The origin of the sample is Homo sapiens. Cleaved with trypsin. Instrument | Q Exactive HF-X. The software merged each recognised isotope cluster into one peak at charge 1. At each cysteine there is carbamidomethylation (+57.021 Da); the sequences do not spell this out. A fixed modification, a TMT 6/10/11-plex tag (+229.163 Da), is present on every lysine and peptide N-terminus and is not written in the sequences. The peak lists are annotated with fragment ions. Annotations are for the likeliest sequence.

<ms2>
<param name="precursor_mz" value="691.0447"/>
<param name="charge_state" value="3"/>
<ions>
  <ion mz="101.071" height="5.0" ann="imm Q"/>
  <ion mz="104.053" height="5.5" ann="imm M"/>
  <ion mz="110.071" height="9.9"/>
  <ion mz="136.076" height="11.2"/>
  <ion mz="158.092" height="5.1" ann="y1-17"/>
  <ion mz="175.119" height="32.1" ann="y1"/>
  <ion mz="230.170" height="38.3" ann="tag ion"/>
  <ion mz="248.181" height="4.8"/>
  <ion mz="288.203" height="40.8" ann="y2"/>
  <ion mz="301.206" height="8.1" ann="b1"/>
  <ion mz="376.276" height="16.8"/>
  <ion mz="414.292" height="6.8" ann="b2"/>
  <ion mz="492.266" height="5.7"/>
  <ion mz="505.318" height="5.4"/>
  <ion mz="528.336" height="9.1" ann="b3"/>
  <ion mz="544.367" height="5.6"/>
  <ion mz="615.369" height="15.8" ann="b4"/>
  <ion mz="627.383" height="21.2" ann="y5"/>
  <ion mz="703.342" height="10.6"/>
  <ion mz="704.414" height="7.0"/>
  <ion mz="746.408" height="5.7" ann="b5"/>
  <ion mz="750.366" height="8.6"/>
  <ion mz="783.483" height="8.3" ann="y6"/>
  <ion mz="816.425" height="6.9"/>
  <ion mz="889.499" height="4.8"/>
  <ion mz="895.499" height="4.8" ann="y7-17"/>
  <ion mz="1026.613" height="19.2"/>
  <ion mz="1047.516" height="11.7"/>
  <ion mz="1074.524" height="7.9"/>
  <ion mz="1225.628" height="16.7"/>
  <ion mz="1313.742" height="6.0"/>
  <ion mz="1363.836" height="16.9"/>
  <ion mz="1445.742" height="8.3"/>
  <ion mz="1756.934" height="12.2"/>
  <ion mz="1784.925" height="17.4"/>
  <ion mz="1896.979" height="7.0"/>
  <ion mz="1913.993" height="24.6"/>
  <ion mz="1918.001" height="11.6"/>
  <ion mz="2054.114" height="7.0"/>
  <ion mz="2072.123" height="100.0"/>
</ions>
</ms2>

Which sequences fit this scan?
ALNSMGQDLERPLELR
ID confidence: 99%

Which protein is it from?
Desmoglein-1 (DSG1, Q02413), residues 129 to 144.

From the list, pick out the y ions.
y1, y2, y5 and y6.